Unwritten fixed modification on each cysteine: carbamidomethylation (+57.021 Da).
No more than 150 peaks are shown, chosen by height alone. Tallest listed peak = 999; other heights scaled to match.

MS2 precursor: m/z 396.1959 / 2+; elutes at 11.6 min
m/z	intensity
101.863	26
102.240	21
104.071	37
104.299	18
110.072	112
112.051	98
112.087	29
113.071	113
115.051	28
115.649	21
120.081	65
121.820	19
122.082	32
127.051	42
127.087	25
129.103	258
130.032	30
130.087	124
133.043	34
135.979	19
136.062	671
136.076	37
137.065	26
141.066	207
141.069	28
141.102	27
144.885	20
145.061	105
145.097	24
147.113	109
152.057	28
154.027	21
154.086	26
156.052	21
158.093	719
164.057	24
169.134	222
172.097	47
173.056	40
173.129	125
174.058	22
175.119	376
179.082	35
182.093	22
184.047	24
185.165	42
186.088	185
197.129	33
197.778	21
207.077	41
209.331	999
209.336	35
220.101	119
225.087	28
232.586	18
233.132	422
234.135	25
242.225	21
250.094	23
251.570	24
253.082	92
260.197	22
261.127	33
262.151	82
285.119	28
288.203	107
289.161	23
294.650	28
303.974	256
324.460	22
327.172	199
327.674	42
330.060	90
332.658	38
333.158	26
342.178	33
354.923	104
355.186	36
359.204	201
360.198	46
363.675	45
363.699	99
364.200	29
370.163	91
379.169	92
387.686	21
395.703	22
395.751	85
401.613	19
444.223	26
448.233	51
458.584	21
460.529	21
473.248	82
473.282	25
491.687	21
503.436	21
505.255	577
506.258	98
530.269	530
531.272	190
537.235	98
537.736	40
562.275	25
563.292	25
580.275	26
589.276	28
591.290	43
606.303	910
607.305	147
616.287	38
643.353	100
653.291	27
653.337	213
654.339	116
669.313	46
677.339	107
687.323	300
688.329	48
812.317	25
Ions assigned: 175.119 y(1), 288.203 y(2), 448.233 y(3), 505.255 y(4), 606.303 y(5), 677.339 y(6), 186.088 b(2), 589.276 y(5)-NH3, 294.650 y(5)-H2O²⁺, 158.093 a(2), 387.686 prec-NH3²⁺, 112.087 immonium R-NH3, 133.043 immonium C(cam), 506.258 y(4) iso1, 607.305 y(5) iso1
Putative IDs:
1) NATGCLR, confident, 99%
Share of listed intensity explained: 28%; Backbone bonds with an ion: 6 of 6; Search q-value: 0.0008; Precursor neutral mass: 790.377 Da

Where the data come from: Taxonomy: Mus musculus. Experimental condition: material: brain hemisphere dissociated cells; genotype: wild type (R6/2 littermate); treatment: UV cross-linked (254 nm); extract: oligo(dT) pull-down of RNA-bound peptides; method: Q Exactive HF, C18 nanoLC, DDA. The protein sample was treated with trypsin for digestion. Spectra were acquired by HCD fragmentation.